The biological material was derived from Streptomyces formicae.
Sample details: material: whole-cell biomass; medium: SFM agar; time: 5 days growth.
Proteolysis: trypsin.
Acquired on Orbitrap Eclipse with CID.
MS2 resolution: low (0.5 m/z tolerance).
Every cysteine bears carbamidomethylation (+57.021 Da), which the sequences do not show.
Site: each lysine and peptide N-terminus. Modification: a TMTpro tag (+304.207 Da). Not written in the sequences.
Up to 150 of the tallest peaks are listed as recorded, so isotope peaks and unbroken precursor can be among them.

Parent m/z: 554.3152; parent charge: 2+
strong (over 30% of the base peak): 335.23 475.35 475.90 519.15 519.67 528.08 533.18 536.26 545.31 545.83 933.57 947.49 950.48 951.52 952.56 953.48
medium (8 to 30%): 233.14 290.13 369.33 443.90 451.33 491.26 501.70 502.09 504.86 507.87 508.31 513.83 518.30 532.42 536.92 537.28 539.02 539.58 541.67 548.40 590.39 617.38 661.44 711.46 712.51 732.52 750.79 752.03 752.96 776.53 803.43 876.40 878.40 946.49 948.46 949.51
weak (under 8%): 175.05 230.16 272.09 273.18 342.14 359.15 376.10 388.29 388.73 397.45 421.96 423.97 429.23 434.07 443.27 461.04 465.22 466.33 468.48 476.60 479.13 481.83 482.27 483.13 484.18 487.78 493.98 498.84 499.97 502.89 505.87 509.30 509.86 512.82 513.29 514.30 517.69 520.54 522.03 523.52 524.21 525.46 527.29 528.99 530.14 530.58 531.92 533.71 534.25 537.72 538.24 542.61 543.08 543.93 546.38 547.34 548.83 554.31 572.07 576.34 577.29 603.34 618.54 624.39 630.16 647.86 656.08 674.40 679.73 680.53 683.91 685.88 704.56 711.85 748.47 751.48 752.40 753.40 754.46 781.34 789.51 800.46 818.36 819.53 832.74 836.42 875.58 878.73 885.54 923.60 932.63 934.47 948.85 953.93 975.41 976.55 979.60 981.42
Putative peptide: WVAASNR (confidence 0.90)
Mods: only the fixed ones
Elemental formula: C43[13C]7H79N13[15N]2O13
Calculated monoisotopic mass: 1106.6157 Da
Bonds covered: 6 of 6
Source protein: Anthranilate phosphoribosyltransferase (trpD, A0A291Q5S6)
Taxon: Streptomyces formicae
Neutral mass: 1106.616 Da
Order taken from the database: none
Assigned peaks: {"429.23": "y4-H2O", "491.26": "b1", "518.30": "y5", "545.31": "prec-H2O++", "590.39": "b2", "617.38": "y6", "618.54": "y6 13C", "661.44": "b3", "732.52": "b4", "819.53": "b5", "933.57": "b6", "934.47": "b6 13C"}